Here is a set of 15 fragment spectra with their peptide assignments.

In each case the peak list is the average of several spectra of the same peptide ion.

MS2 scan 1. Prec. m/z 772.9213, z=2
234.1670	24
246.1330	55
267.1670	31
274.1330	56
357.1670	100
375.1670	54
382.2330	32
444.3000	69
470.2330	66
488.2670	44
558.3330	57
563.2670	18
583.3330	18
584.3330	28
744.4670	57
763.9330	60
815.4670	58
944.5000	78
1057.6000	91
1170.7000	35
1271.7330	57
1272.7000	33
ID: C(cam)LTIIEASVNPISK
Match confidence: probable
Next best: none
Annotated peaks: a2 at 246.1330, b2 at 274.1330, b3-H2O at 357.1670, b3 at 375.1670, y4 at 444.3000, b4-H2O at 470.2330, b4 at 488.2670, y5 at 558.3330, b5-H2O at 583.3330, precursor-H2O^2+ at 763.9330, y8 at 815.4670, y9 at 944.5000, y10 at 1057.6000, y11 at 1170.7000, y12 at 1271.7330

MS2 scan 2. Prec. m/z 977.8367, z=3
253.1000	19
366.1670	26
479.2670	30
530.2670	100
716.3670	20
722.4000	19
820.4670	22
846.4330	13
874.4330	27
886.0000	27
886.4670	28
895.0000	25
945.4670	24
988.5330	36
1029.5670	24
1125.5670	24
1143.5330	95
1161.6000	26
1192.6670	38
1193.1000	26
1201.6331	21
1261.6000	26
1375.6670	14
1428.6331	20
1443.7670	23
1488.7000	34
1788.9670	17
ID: DHILPPTTIC(cam)PVVLTMPTAGTSVPEER
Match confidence: probable
Next best: none
Annotated peaks: b2 at 253.1000, b3 at 366.1670, b4 at 479.2670, y4 at 530.2670, y6 at 716.3670, b13^2+ at 722.4000, b15-H2O^2+ at 820.4670, y8 at 874.4330, b16-H2O^2+ at 886.0000, b16^2+ at 895.0000, y9 at 945.4670, b9 at 988.5330, b19^2+ at 1029.5670, y11-H2O at 1125.5670, y11 at 1143.5330, b23-H2O^2+ at 1192.6670, b23^2+ at 1201.6331, y13 at 1375.6670, b13 at 1443.7670, y14 at 1488.7000, b16 at 1788.9670

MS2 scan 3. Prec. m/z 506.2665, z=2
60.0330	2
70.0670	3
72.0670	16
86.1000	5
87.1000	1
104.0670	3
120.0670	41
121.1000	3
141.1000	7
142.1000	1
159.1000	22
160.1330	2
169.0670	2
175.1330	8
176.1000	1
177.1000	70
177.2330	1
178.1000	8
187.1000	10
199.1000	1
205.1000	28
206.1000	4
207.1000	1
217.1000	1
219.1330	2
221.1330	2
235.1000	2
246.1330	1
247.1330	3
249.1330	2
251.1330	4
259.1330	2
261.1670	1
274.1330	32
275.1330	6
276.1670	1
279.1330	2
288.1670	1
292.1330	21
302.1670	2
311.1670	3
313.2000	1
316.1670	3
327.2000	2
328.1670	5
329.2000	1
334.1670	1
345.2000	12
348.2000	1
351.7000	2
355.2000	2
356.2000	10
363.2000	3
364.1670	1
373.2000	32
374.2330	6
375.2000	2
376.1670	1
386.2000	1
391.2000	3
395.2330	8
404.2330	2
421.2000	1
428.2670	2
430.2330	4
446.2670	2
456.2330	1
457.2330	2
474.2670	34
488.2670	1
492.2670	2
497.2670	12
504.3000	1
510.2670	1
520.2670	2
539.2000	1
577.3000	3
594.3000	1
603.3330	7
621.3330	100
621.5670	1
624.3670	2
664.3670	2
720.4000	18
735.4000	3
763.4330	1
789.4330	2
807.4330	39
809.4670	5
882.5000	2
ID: GFSVFTPTR
Match confidence: confident
Next best: none
Annotated peaks: immonium P at 70.0670, a2 at 177.1000, a2 isotope at 178.1000, b2 at 205.1000, b2 isotope at 206.1000, b2 2nd isotope at 207.1000, y2-NH3 at 259.1330, y2 at 276.1670, b3 at 292.1330, y5-H2O^2+ at 302.1670, y5^2+ at 311.1670, y6-H2O^2+ at 351.7000, y3-H2O at 355.2000, y3-NH3 at 356.2000, a4 at 363.2000, b4-H2O at 373.2000, b4 at 391.2000, y7^2+ at 404.2330, y4-NH3 at 457.2330, y4 at 474.2670, precursor-H2O^2+ at 497.2670, b5-H2O at 520.2670, y5-H2O at 603.3330, y5 at 621.3330, y6 at 720.4000, y7-H2O at 789.4330, y7 at 807.4330

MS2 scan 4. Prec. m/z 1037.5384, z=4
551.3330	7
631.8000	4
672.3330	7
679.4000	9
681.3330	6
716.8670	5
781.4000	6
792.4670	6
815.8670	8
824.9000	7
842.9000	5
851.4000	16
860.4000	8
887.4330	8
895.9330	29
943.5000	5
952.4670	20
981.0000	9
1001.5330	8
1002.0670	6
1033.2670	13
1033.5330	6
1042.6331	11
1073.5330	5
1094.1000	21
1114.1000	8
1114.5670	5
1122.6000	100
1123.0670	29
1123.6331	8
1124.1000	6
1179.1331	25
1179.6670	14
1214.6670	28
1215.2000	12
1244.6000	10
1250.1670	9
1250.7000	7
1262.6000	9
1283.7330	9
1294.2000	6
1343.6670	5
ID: EQNGDNLVHAAIVAESAAIGNAEANAFSVLQHLLGAGPHIK
Match confidence: probable
Next best: none
Annotated peaks: y5 at 551.3330, b12^2+ at 631.8000, b13-H2O^2+ at 672.3330, y7 at 679.4000, b13^2+ at 681.3330, b14^2+ at 716.8670, b15^2+ at 781.4000, y8 at 792.4670, b16-H2O^2+ at 815.8670, b16^2+ at 824.9000, b17-H2O^2+ at 851.4000, b17^2+ at 860.4000, b18-NH3^2+ at 887.4330, b18^2+ at 895.9330, b19-H2O^2+ at 943.5000, b19^2+ at 952.4670, b20^2+ at 981.0000, y19^2+ at 1001.5330, precursor-NH3^4+ at 1033.2670, precursor-NH3^4+ isotope at 1033.5330, y10 at 1042.6331, b22^2+ at 1073.5330, y21^2+ at 1094.1000, y22-NH3^2+ at 1114.1000, y22^2+ at 1122.6000, y23^2+ at 1179.1331, y24^2+ at 1214.6670, b12-H2O at 1244.6000, y25^2+ at 1250.1670, b12 at 1262.6000, y12 at 1283.7330, b13-H2O at 1343.6670

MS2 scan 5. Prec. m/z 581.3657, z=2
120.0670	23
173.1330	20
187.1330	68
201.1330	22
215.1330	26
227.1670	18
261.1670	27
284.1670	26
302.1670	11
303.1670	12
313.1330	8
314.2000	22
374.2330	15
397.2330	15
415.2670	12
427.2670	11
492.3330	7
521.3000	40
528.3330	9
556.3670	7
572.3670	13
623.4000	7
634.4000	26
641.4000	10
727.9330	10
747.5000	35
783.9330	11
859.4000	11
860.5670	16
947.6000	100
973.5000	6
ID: TISIILFLNK
Match confidence: confident
Next best: none
Annotated peaks: b2 at 215.1330, b3-H2O at 284.1670, b3 at 302.1670, int ISI at 314.2000, y3 at 374.2330, b4-H2O at 397.2330, b4 at 415.2670, y4 at 521.3000, b5 at 528.3330, precursor-H2O^2+ at 572.3670, b6-H2O at 623.4000, y5 at 634.4000, b6 at 641.4000, y6 at 747.5000, y7 at 860.5670, y8 at 947.6000

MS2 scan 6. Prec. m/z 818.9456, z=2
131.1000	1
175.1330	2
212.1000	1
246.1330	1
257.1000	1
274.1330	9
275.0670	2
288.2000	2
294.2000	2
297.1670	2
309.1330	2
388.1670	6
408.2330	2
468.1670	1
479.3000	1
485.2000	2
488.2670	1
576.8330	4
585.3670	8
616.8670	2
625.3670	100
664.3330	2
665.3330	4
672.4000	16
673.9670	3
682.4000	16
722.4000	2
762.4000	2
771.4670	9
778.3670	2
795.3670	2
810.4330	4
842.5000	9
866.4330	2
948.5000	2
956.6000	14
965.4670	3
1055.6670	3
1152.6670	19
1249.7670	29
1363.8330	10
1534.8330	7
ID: LC(cam)NPPVNAVSPTVIR
Match confidence: confident
Next best: none
Annotated peaks: int NP at 212.1000, a2 at 246.1330, y2 at 288.2000, b3 at 388.1670, b4 at 485.2000, y11^2+ at 576.8330, y5 at 585.3670, y12-NH3^2+ at 616.8670, y12^2+ at 625.3670, b6-NH3 at 664.3330, y6 at 672.4000, y13^2+ at 682.4000, y14^2+ at 762.4000, y7 at 771.4670, b7-NH3 at 778.3670, b7 at 795.3670, precursor-NH3^2+ at 810.4330, y8 at 842.5000, b8 at 866.4330, b9 at 965.4670, y11 at 1152.6670, y12 at 1249.7670

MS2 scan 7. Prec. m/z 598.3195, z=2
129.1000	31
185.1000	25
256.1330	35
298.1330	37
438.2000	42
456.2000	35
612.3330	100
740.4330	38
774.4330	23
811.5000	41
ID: SPAEAKPPAEAK
Match confidence: probable
Next best: none
Annotated peaks: y1-H2O at 129.1000, b3 at 256.1330, b5-H2O at 438.2000, b5 at 456.2000, y6 at 612.3330, y7 at 740.4330

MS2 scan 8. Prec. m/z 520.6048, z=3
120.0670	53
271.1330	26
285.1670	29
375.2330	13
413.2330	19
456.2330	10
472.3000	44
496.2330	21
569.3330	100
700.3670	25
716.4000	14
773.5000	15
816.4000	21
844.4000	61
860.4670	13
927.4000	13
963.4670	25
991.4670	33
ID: MRPSVESGFPPVTR
Match confidence: probable
Next best: none
Annotated peaks: b2-NH3 at 271.1330, y5^2+ at 285.1670, y3 at 375.2330, y4 at 472.3000, b9^2+ at 496.2330, y5 at 569.3330, b6 at 700.3670, y6 at 716.4000, a8 at 816.4000, b8 at 844.4000, y8 at 860.4670, a9 at 963.4670, b9 at 991.4670

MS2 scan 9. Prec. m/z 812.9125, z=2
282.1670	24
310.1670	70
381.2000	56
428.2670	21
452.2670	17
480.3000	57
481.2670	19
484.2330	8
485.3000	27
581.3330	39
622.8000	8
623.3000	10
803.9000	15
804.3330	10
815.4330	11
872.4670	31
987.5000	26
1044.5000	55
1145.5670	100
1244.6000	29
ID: Q(pyro)VVAVTGDGTNDGPALK
Match confidence: confident
Next best: none
Annotated peaks: b3 at 310.1670, b4 at 381.2000, b5 at 480.3000, y5 at 485.3000, b6 at 581.3330, y13^2+ at 622.8000, y13^2+ isotope at 623.3000, precursor-H2O^2+ at 803.9000, y8 at 815.4330, y9 at 872.4670, y10 at 987.5000, y11 at 1044.5000, y12 at 1145.5670, y13 at 1244.6000

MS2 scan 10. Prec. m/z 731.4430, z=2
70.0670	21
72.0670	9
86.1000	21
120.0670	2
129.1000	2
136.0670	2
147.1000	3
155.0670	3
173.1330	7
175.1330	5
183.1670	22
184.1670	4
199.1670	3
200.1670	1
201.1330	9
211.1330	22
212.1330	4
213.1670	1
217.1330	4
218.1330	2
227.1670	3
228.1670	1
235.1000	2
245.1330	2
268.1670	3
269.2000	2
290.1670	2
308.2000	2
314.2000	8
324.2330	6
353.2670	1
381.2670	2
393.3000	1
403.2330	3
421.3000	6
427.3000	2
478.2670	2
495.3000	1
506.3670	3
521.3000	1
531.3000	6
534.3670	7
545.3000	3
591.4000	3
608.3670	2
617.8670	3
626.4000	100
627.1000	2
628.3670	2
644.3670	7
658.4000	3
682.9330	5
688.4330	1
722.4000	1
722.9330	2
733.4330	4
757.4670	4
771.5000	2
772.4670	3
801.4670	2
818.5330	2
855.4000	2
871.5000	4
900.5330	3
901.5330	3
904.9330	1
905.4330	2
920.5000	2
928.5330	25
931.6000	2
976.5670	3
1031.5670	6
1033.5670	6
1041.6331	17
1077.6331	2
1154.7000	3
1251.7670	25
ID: PLPLLGNLLQLDR
Match confidence: confident
Next best: none
Annotated peaks: immonium P at 70.0670, immonium L/I at 86.1000, b3 at 308.2000, int LPL at 324.2330, y3 at 403.2330, b4 at 421.3000, int PLLGN at 495.3000, y9^2+ at 521.3000, y4 at 531.3000, b5 at 534.3670, b6 at 591.4000, y11-NH3^2+ at 617.8670, y11^2+ at 626.4000, y5 at 644.3670, y12^2+ at 682.9330, b7-NH3 at 688.4330, precursor-NH3^2+ at 722.9330, y6 at 757.4670, b8-NH3 at 801.4670, b8 at 818.5330, y7 at 871.5000, y8 at 928.5330, b9 at 931.6000, y9 at 1041.6331, y10 at 1154.7000, y11 at 1251.7670

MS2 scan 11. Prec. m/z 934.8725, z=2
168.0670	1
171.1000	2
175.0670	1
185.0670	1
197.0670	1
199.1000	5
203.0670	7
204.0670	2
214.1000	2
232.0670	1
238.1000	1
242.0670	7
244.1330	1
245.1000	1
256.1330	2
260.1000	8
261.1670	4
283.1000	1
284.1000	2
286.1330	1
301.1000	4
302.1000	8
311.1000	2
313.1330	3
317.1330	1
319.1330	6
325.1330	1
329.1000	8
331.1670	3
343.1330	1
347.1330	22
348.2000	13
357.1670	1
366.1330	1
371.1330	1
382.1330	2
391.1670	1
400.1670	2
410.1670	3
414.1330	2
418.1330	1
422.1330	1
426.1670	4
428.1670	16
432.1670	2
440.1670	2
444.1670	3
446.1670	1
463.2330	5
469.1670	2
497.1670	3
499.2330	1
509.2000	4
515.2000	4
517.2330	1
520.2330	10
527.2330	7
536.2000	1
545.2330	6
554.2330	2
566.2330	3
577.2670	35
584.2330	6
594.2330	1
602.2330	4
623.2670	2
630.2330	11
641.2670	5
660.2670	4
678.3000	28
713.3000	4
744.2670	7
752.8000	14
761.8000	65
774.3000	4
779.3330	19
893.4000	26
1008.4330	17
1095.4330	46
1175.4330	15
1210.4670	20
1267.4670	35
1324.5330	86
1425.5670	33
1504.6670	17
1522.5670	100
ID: DSGSPTGGDSDNTTGGDSNK
Match confidence: confident
Next best: none
Annotated peaks: a2 at 175.0670, b2 at 203.0670, b2 isotope at 204.0670, y2-NH3 at 244.1330, int PTG at 256.1330, b4-H2O at 329.1000, y3-NH3 at 331.1670, b4 at 347.1330, y3 at 348.2000, b5-H2O at 426.1670, int DNTT at 432.1670, b5 at 444.1670, y4 at 463.2330, a6 at 517.2330, y5 at 520.2330, b6 at 545.2330, y6 at 577.2670, b7-H2O at 584.2330, b7 at 602.2330, b8-H2O at 641.2670, y7 at 678.3000, y15^2+ at 713.3000, y16-H2O^2+ at 752.8000, y16^2+ at 761.8000, b9 at 774.3000, y8 at 779.3330, y9 at 893.4000, y10 at 1008.4330, y11 at 1095.4330, y12 at 1210.4670, y13 at 1267.4670, y14 at 1324.5330, y15 at 1425.5670, y16-H2O at 1504.6670, y16 at 1522.5670

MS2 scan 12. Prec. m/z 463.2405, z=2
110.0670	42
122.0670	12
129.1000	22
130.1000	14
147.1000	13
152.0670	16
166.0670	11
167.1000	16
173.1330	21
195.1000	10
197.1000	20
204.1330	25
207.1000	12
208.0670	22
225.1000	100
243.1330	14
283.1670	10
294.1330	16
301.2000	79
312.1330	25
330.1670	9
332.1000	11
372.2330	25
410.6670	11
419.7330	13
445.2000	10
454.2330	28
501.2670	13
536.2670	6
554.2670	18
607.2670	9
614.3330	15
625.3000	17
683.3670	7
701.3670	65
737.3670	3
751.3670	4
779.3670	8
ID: SHSLEAPGK
Match confidence: confident
Next best: none
Annotated peaks: y1-H2O at 129.1000, a2 at 197.1000, y2 at 204.1330, b2 at 225.1000, int LE at 243.1330, b3-H2O at 294.1330, y3 at 301.2000, b3 at 312.1330, int SLE at 330.1670, y4 at 372.2330, y8^2+ at 419.7330, precursor-H2O^2+ at 454.2330, y5 at 501.2670, b5-H2O at 536.2670, b5 at 554.2670, b6-H2O at 607.2670, y6 at 614.3330, b6 at 625.3000, y7-H2O at 683.3670, y7 at 701.3670, b8 at 779.3670

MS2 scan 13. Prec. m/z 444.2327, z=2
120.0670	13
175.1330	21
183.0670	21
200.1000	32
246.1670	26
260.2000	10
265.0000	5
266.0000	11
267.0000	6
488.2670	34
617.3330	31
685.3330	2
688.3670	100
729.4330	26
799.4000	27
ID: AQAELEAR
Match confidence: probable
Next best: none
Annotated peaks: b2 at 200.1000, y4 at 488.2670, y5 at 617.3330, y6 at 688.3670, y7-NH3 at 799.4000

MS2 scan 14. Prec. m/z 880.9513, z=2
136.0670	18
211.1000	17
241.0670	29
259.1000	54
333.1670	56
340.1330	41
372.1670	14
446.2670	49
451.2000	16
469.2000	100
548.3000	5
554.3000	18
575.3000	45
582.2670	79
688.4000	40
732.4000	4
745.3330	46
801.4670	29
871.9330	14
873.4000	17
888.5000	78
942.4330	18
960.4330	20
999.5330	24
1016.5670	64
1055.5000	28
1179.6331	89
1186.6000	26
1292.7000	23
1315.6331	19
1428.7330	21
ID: Q(pyro)VEELYQSLLELGEK
Match confidence: confident
Next best: none
Annotated peaks: b2 at 211.1000, y3 at 333.1670, y4 at 446.2670, b4-H2O at 451.2000, b4 at 469.2000, y5 at 575.3000, b5 at 582.2670, y6 at 688.4000, b6 at 745.3330, y7 at 801.4670, precursor-H2O^2+ at 871.9330, b7 at 873.4000, y8 at 888.5000, b8-H2O at 942.4330, b8 at 960.4330, y9-NH3 at 999.5330, y9 at 1016.5670, b9-H2O at 1055.5000, y10 at 1179.6331, b10 at 1186.6000, y11 at 1292.7000, b11 at 1315.6331, b12 at 1428.7330

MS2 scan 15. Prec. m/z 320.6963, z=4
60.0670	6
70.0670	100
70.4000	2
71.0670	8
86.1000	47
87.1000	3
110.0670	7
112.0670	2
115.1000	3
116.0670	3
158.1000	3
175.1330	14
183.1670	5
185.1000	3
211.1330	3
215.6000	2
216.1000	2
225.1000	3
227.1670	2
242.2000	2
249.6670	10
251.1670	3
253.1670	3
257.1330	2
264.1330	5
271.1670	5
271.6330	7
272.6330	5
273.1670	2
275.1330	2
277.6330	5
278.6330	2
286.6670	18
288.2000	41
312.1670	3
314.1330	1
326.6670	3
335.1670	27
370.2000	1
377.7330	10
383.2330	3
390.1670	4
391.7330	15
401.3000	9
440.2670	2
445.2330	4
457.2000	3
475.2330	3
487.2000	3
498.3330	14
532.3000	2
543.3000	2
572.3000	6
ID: IHHSPPLPILR
Match confidence: confident
Next best: none
Annotated peaks: immonium P at 70.0670, immonium H at 110.0670, int HS at 225.1000, y4^2+ at 249.6670, y2-NH3 at 271.1670, b5-H2O^2+ at 277.6330, y2 at 288.2000, b6^2+ at 335.1670, b3-H2O at 370.2000, b7^2+ at 391.7330, y3 at 401.3000, b4 at 475.2330, y4 at 498.3330, b5 at 572.3000

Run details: Sampled organism(s): Rattus norvegicus. Fragmented by CID.